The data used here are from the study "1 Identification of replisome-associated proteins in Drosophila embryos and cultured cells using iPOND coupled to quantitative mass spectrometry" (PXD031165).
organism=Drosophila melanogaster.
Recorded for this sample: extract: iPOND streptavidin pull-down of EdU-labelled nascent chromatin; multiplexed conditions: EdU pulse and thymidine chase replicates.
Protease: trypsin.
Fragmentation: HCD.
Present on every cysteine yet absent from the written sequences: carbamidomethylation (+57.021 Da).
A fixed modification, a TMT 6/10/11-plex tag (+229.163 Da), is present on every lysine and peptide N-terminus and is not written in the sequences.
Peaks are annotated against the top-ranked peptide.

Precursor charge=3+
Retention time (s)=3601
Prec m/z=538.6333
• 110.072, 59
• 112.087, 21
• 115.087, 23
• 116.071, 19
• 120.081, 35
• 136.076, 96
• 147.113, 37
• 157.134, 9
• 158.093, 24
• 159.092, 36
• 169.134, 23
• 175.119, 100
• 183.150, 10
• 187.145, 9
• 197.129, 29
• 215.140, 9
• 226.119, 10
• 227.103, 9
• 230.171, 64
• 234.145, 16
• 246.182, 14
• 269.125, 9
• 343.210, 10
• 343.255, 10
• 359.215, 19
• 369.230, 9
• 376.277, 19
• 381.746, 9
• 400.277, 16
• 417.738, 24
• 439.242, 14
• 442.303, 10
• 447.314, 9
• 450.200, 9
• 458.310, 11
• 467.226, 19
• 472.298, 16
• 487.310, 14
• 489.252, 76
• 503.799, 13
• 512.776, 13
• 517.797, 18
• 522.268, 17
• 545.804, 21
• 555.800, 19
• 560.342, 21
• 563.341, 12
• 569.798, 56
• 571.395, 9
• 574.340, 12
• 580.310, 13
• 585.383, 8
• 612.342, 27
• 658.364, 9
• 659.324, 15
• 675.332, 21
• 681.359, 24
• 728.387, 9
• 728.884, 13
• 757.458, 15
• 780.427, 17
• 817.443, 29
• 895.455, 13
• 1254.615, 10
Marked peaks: 175.119 y1+ +R | 467.226 y3+ +YE | 580.310 y4+ +I | 681.359 y5+ +T | 780.427 y6+ +V | 895.455 y7+ +D | 343.255 b1+ +L | 400.277 b2+ +G | 563.341 b3+ +Y | 417.738 b5++ +RD | 517.797 b7++ +VT | 574.340 b8++ +I | 158.093 y1-NH3+ | 450.200 y3-NH3+ | 1254.615 y10-NH3+ | 817.443 b5-NH3+ | 112.087 immonium R-NH3 | 136.076 immonium Y | 230.171 intact tag
Top hit: LGYRDVTIYER, 99%
PTMs: only the fixed ones; Molecular formula: C70[13C]4H117N18[15N]O21; Calculated mass: 1612.8776 Da; Share of listed intensity explained: 38%; Measured neutral mass: 1612.878 Da; Order taken from the database: Y9-E10